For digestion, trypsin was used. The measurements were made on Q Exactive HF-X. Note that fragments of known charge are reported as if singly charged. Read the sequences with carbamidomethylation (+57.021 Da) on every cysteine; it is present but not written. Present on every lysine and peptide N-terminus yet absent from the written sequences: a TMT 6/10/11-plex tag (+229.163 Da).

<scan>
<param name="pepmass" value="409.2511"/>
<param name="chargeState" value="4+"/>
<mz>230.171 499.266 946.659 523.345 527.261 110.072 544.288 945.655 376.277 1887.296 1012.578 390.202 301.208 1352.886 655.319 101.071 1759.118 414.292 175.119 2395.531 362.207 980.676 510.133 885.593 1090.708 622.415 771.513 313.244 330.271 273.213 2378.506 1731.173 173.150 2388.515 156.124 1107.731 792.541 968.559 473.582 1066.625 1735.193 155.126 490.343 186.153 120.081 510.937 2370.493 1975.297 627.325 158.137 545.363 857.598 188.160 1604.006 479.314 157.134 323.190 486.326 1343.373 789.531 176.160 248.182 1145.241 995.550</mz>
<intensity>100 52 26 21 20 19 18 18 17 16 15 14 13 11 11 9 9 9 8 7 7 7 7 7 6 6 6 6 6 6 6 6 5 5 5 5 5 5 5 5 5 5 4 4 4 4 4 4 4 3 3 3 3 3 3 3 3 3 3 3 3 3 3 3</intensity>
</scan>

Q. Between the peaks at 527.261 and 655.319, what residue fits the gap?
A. The residue matching the gap of 128.058 is glutamine (Q), residue mass 128.059.

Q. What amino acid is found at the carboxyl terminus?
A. The residue is lysine (K).

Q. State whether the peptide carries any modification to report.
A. No, none.

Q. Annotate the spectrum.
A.
mz,ion
376.277,y1+
523.345,y2+
622.415,y3+
490.343,y4++
1107.731,y5+
390.202,b1+
527.261,b2+
655.319,b3+
1012.578,b4+
1090.708,y5-NH3+
995.550,b4-NH3+
362.207,a1+
499.266,a2+
627.325,a3+
101.071,imm(Q)
110.072,imm(H)
120.081,imm(F)
230.171,tag ion

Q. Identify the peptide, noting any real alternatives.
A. CHQKVFK
ID confidence: 99%

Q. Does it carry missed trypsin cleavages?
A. 1, C-terminal to K4.

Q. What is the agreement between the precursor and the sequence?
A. Expected m/z 409.2508; deviation +0.6 ppm.

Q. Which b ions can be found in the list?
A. b1, b2, b3 and b4.

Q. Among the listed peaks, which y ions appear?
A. y1, y2, y3, y4 and y5.